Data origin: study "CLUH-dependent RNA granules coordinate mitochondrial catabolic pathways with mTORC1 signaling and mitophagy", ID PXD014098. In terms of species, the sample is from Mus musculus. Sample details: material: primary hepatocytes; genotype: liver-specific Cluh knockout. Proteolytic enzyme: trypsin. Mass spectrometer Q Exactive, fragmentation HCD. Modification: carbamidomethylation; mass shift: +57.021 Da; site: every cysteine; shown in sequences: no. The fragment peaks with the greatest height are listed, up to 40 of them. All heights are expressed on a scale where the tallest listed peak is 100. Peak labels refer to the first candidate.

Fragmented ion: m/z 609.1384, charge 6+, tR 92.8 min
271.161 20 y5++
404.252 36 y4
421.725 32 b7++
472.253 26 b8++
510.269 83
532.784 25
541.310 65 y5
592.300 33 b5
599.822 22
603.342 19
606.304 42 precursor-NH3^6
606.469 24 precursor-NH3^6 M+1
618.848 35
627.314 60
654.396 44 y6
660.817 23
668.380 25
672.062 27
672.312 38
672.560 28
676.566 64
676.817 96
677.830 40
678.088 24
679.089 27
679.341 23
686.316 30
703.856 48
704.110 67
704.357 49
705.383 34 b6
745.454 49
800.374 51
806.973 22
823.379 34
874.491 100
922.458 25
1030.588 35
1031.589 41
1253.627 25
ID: HVHAFIHTPTGTHFCEVEQM(+15.99)RNGPPVIHSGIK
Confidence: uncertain
Precursor neutral mass: 3648.787 Da